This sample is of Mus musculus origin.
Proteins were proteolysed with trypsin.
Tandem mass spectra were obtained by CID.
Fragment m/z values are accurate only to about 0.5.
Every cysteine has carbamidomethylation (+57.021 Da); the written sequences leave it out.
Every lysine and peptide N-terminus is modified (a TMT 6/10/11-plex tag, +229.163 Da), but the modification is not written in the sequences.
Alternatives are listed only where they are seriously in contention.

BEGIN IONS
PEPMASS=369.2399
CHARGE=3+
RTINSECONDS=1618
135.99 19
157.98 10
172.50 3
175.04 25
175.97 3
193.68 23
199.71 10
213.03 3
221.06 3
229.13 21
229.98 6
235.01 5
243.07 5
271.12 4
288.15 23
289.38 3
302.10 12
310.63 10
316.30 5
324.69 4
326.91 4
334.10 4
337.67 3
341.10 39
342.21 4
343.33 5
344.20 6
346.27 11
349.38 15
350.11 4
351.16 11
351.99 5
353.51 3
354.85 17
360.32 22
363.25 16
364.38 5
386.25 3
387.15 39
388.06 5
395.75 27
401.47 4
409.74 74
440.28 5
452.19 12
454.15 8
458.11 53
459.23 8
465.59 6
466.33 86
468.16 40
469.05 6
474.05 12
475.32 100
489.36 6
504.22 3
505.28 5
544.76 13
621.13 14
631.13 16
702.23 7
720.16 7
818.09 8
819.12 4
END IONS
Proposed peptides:
- RVYAVLR | high, 99%
Mods: only the fixed ones | Chemical formula: C48[13C]4H89N14[15N]O11 | Share of listed intensity explained: 47% | Bonds covered: 6 of 6 | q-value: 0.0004 | Measured neutral mass: 1104.698 Da | Stretches of unproven order: none
Explained peaks:
175.04	y1
288.15	y2
387.15	y3
458.11	y4
621.13	y5
386.25	b1
193.68	b1++
243.07	b2++
360.32	b4++
409.74	b5++
466.33	b6++
157.98	y1-NH3
271.12	y2-NH3
351.16	b4-H2O++
363.25	prec-H2O+++
135.99	imm Y
388.06	y3 isotope
459.23	y4 isotope